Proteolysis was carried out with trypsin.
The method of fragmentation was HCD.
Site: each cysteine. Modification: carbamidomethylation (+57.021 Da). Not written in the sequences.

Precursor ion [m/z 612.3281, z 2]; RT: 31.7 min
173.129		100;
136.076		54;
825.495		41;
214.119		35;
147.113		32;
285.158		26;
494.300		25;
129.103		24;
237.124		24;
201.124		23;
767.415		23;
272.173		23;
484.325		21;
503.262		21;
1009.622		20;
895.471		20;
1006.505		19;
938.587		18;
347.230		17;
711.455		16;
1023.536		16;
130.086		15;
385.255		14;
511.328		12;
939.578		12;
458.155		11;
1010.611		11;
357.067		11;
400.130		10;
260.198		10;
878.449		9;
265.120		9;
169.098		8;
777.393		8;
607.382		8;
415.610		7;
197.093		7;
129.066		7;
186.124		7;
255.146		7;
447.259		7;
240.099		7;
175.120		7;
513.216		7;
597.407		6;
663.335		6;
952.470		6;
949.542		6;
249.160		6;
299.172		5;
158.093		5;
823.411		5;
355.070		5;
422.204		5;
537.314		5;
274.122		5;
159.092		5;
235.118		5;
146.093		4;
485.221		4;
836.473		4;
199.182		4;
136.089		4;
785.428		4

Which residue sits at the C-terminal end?
K = lysine.

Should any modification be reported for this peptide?
No, none to report.

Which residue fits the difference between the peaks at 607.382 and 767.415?
The peaks are 160.033 apart, matching cysteine (C) with carbamidomethylation with residue mass 160.031.

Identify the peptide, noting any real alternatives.
SLQQCIFSIK
Reliability: firm, 99%

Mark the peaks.
- 173.13: a2
- 147.11: y1
- 494.30: y4
- 129.10: y1-H2O
- 201.12: b2
- 767.42: y6
- 503.26: y8-H2O²⁺
- 895.47: y7
- 1006.51: y8-NH3
- 347.23: y3
- 1023.54: y8
- 130.09: y1-NH3
- 260.20: y2
- 878.45: y7-NH3
- 607.38: y5
Likely co-fragmented peptide: VNALNNIVLPR (2+), giving y1 175.12, b2 214.12, y2 272.17, b3 285.16, y3 385.26, y4 484.33, y5 597.41, y6 711.46, y7 825.50, y8 938.59, y9 1009.62